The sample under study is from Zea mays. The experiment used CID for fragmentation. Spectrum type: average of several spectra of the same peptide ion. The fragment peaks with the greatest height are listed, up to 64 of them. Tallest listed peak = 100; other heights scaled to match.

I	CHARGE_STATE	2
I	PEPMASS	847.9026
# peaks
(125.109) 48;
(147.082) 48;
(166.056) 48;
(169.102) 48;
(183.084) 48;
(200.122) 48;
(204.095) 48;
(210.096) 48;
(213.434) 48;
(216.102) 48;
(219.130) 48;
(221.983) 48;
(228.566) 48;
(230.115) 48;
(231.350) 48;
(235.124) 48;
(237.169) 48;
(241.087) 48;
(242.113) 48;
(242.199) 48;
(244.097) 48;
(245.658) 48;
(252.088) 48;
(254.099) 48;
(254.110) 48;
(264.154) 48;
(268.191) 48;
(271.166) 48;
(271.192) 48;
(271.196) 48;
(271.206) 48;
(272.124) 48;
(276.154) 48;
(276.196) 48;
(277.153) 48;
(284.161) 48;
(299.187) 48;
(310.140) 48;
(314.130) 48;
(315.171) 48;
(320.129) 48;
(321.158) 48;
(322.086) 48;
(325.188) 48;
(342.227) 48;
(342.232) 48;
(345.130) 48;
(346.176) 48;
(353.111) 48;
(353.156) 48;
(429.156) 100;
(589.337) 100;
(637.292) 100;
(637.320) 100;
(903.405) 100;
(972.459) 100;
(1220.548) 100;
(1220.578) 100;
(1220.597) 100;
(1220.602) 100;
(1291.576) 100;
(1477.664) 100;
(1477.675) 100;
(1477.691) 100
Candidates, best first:
1) RIFGDQEGSTEAAGGLS: 90%
Modifications: none | Molecular formula: C70H111N21O28 | Calculated mass: 1693.7907 Da | Cleavages seen: 5 of 16
Annotation: 637.292 [b12-H2O^2+], 903.405 [b8], 972.459 [b9-H2O], 1220.548 [b11], 1291.576 [b12], 219.130 [y2], 242.199 [a2], 276.154 [y3], 315.171 [y4-H2O]